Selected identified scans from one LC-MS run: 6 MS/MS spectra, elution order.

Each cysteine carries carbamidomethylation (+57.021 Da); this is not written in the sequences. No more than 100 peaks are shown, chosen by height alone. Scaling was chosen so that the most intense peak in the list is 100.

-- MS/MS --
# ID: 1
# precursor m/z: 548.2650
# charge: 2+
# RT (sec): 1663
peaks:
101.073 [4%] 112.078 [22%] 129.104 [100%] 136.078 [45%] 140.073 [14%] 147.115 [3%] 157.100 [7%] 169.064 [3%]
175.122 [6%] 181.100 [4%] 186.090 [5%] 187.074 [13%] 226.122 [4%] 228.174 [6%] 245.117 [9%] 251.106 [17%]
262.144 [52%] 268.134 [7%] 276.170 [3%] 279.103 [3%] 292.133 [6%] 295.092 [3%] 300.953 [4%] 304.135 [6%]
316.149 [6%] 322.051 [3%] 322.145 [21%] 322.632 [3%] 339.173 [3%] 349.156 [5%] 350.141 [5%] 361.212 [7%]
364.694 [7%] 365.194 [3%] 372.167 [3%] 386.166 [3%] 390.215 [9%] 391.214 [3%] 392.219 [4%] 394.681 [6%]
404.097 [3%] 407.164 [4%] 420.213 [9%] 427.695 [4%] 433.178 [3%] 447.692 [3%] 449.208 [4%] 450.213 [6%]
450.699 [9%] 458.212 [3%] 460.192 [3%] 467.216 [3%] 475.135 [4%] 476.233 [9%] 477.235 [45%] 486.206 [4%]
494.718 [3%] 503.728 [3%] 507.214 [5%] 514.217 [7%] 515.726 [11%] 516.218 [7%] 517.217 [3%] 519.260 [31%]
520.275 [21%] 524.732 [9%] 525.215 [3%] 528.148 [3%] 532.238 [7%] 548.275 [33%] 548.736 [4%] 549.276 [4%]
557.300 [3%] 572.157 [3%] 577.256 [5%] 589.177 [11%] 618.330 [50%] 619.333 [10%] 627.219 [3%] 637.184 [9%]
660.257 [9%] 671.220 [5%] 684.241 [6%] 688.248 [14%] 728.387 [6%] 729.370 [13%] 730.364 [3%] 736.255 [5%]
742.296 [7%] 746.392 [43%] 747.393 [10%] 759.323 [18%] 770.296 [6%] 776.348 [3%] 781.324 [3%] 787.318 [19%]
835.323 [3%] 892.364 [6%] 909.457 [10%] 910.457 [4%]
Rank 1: AN[Deamidated]YQVENTR
Certainty: near certain
Explained peaks: {"101.073": "imm. Q", "136.078": "imm. Y", "169.064": "b2-H2O", "175.122": "y1", "187.074": "b2", "276.170": "y2", "322.145": "a3", "350.141": "b3", "364.694": "y6-H2O^2+", "365.194": "y6-H2O^2+ M+1", "390.215": "y3", "407.164": "internal N[Deamidated]YQ", "460.192": "b4-H2O", "519.260": "y4", "618.330": "y5", "619.333": "y5 M+1", "728.387": "y6-H2O", "729.370": "y6-NH3", "746.392": "y6", "747.393": "y6 M+1", "909.457": "y7", "910.457": "y7 M+1"}

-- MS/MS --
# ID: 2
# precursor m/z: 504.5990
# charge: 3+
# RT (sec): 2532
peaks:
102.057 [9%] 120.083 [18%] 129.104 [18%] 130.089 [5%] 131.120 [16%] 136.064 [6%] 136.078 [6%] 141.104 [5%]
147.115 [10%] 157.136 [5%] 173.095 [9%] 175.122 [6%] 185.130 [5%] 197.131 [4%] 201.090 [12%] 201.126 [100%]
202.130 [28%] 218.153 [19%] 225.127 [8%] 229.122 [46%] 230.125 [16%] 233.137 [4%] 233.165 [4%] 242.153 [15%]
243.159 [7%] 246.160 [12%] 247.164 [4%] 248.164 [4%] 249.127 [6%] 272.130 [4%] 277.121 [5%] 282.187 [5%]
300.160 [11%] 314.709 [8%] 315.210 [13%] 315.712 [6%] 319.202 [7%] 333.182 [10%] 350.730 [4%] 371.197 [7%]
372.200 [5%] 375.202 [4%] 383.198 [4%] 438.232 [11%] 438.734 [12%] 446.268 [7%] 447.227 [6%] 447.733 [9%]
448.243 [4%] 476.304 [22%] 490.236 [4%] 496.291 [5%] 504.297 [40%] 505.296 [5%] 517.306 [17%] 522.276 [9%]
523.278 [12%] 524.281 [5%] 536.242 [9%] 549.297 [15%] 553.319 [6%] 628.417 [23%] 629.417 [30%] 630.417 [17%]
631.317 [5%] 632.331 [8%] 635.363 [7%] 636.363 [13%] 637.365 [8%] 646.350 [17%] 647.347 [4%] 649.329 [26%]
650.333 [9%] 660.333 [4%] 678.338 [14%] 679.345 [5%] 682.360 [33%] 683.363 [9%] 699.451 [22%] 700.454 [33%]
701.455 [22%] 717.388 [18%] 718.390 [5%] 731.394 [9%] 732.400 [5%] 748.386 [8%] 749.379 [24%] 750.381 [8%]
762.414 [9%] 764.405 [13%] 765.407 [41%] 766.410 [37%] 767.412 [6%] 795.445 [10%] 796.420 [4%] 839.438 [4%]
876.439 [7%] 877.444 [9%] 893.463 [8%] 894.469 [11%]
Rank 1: KYEDLLAETETAK with an M+1 precursor
Certainty: near certain
Explained peaks: {"102.057": "imm. E", "129.104": "y1-H2O", "130.089": "y1-NH3", "136.078": "imm. Y", "147.115": "y1", "201.126": "y2-NH3", "202.130": "y2-NH3 M+1", "218.153": "y2", "319.202": "y3", "448.243": "y4", "536.242": "b4", "549.297": "y5", "631.317": "b5-H2O", "649.329": "b5", "650.333": "b5 M+1", "660.333": "y6-H2O", "678.338": "y6", "679.345": "y6 M+1", "749.379": "y7", "750.381": "y7 M+1", "762.414": "b6"}

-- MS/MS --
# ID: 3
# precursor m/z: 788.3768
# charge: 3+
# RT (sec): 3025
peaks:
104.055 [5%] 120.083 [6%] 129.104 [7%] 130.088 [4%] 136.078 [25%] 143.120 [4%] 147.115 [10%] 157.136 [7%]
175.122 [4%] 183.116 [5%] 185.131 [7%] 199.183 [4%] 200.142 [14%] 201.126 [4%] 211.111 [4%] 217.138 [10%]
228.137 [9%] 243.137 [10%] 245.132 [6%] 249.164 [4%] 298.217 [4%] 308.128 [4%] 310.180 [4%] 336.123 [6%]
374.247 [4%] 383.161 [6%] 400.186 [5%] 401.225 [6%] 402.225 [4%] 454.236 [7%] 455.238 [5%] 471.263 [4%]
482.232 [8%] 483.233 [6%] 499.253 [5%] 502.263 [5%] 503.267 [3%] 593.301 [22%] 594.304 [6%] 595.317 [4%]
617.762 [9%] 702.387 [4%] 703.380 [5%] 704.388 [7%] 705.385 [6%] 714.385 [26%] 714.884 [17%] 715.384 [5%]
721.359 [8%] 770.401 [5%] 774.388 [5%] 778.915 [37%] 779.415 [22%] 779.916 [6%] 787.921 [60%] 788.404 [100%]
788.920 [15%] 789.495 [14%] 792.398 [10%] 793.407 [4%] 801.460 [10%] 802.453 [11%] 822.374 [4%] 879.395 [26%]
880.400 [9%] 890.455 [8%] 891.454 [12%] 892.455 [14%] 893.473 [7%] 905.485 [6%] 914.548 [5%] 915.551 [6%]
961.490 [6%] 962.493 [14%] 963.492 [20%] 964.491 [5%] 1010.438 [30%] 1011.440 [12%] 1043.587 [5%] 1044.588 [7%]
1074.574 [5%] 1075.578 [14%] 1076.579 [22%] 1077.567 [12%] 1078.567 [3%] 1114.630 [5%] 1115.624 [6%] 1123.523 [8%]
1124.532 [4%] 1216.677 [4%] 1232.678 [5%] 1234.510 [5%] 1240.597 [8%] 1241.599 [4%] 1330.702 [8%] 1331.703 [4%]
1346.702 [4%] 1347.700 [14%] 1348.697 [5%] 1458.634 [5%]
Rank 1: NKDYSIAIN[Deamidated]GYIMGNDPDAYK
Certainty: very likely
Explained peaks: {"104.055": "imm. M", "129.104": "y1-H2O", "130.088": "y1-NH3", "136.078": "imm. Y", "147.115": "y1", "298.217": "internal IAI", "310.180": "y2", "336.123": "internal N[Deamidated]GY", "593.301": "y5", "594.304": "y5 M+1", "721.359": "b6", "774.388": "b7-H2O", "792.398": "b7", "793.407": "b7 M+1", "822.374": "y7", "879.395": "y8", "880.400": "y8 M+1", "905.485": "b8", "1010.438": "y9", "1011.440": "y9 M+1", "1123.523": "y10", "1124.532": "y10 M+1", "1240.597": "b11", "1241.599": "b11 M+1", "1458.634": "y13"}

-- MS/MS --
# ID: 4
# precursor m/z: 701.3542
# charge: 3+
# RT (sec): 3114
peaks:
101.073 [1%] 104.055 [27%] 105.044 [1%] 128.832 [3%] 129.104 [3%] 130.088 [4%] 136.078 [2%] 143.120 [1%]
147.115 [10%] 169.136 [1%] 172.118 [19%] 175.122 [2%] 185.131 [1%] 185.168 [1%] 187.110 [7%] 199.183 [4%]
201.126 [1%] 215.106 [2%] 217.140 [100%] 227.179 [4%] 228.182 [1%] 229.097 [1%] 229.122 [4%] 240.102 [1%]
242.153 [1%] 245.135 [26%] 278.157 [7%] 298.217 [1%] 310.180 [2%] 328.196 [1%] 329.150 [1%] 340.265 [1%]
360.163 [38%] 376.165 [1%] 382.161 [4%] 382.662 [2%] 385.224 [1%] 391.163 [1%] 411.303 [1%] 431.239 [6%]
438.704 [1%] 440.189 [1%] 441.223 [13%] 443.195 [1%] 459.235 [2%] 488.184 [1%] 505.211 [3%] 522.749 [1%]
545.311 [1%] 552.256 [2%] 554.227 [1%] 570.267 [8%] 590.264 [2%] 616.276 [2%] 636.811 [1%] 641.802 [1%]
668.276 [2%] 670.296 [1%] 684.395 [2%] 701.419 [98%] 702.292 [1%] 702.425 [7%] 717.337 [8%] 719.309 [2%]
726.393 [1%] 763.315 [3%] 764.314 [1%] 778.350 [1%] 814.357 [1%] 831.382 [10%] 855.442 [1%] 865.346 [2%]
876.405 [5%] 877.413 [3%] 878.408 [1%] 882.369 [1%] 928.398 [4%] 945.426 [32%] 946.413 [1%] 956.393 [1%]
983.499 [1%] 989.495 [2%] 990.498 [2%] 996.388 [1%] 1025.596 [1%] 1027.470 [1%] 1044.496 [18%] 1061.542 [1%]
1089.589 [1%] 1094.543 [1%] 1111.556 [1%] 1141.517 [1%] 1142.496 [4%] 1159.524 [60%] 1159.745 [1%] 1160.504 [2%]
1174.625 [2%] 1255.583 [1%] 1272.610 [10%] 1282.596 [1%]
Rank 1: DRDTQM[Oxidation]LLQQETMALYK with an M+2 precursor
Certainty: very likely
Explained peaks: {"101.073": "imm. Q", "104.055": "imm. M", "129.104": "y1-H2O", "130.088": "y1-NH3", "136.078": "imm. Y", "147.115": "y1", "310.180": "y2", "382.161": "b6^2+", "382.662": "b6^2+ M+1", "438.704": "b7^2+", "616.276": "b5", "726.393": "y6", "763.315": "b6", "764.314": "b6 M+1", "855.442": "y7", "876.405": "b7", "877.413": "b7 M+1", "983.499": "y8", "989.495": "b8", "990.498": "b8 M+1", "1094.543": "y9-NH3", "1111.556": "y9"}

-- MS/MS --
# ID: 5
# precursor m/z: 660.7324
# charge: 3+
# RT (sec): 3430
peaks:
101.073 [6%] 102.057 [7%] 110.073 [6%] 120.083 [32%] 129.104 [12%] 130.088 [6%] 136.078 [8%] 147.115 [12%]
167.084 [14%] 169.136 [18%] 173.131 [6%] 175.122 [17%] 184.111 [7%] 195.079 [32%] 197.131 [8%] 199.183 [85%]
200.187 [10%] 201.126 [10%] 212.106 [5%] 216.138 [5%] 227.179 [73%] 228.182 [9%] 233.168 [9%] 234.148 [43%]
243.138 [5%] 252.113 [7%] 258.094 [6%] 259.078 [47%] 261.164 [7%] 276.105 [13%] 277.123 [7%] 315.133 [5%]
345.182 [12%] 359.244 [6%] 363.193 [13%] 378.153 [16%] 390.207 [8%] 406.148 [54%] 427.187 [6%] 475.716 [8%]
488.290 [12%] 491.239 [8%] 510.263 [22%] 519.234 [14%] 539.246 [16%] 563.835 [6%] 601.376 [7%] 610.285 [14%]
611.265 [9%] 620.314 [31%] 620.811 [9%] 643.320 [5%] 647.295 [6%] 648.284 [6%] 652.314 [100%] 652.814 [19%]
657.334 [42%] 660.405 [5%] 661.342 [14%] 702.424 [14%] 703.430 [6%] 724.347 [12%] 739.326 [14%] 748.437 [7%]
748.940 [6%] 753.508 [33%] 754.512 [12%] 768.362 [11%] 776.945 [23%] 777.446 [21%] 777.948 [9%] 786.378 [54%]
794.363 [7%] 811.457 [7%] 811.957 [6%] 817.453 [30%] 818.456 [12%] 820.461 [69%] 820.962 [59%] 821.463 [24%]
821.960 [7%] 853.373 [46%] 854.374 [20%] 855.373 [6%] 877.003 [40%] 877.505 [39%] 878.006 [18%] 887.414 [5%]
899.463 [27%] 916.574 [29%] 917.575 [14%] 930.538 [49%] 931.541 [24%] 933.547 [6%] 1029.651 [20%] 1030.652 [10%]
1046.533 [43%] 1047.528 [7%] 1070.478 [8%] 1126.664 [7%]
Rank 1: LLISGGGTGGHIYPALALIR with an M+1 precursor
Certainty: near certain
Explained peaks: {"110.073": "imm. H", "136.078": "imm. Y", "175.122": "y1", "199.183": "a2", "200.187": "a2 M+1", "227.179": "b2", "228.182": "b2 M+1", "252.113": "internal GGH", "748.437": "y15^2+", "748.940": "y15^2+ M+1", "753.508": "y7", "754.512": "y7 M+1", "776.945": "y16^2+", "777.446": "y16^2+ M+1", "777.948": "y16^2+ M+2", "811.457": "y17-H2O^2+", "811.957": "y17-H2O^2+ M+1", "820.461": "y17^2+", "820.962": "y17^2+ M+1", "821.463": "y17^2+ M+2", "821.960": "y17^2+ M+3", "877.003": "y18^2+", "877.505": "y18^2+ M+1", "878.006": "y18^2+ M+2", "916.574": "y8", "917.575": "y8 M+1", "933.547": "y19^2+", "1029.651": "y9", "1030.652": "y9 M+1"}

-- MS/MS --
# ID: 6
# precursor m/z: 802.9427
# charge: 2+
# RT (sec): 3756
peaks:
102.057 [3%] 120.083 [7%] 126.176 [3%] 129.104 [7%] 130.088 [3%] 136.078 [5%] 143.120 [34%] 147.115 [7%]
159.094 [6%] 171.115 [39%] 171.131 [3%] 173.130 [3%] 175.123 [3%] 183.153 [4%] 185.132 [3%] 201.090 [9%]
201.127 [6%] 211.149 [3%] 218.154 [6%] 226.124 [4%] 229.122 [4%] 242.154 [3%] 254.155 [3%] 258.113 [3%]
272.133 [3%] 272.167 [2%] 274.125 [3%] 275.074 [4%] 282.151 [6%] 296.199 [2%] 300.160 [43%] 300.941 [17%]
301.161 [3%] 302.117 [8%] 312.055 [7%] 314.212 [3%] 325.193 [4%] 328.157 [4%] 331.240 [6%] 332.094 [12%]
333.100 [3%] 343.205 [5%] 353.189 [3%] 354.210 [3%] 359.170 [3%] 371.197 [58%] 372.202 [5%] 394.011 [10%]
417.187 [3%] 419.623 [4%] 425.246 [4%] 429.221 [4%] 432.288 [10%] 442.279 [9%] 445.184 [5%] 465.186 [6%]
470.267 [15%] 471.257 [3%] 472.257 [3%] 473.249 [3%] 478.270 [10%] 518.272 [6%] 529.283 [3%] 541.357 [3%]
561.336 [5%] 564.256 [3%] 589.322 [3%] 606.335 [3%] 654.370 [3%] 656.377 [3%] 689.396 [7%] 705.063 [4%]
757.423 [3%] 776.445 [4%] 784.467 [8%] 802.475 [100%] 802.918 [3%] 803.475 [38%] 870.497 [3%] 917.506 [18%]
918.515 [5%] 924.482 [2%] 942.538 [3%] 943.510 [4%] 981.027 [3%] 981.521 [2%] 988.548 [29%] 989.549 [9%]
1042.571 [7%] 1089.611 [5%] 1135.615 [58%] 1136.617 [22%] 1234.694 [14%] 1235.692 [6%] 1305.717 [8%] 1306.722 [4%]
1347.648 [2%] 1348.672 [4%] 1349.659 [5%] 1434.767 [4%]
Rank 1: AVEAVFAS[Formyl]IQETLAK
Certainty: very likely
Explained peaks: {"102.057": "imm. E", "120.083": "imm. F", "129.104": "y1-H2O", "130.088": "y1-NH3", "143.120": "a2", "147.115": "y1", "171.115": "b2", "185.132": "internal LA", "201.090": "internal EA", "201.127": "y2-NH3", "218.154": "y2", "229.122": "internal VE", "242.154": "internal IQ", "258.113": "internal QE", "272.167": "a3", "282.151": "b3-H2O", "300.160": "b3", "301.161": "b3 M+1", "314.212": "y3-NH3", "331.240": "y3", "343.205": "a4", "353.189": "b4-H2O", "371.197": "b4", "372.202": "b4 M+1", "432.288": "y4", "470.267": "b5", "561.336": "y5", "689.396": "y6", "784.467": "y7-H2O", "917.506": "y8", "918.515": "y8 M+1", "988.548": "y9", "989.549": "y9 M+1", "1135.615": "y10", "1136.617": "y10 M+1", "1234.694": "y11", "1235.692": "y11 M+1", "1305.717": "y12", "1306.722": "y12 M+1", "1434.767": "y13"}

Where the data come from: Conditions of this sample: material: bacterial cells; medium: meat simulation medium; time: exponential growth phase. Protein digestion was performed with trypsin. Instrument and fragmentation method: Q Exactive HF-X, HCD.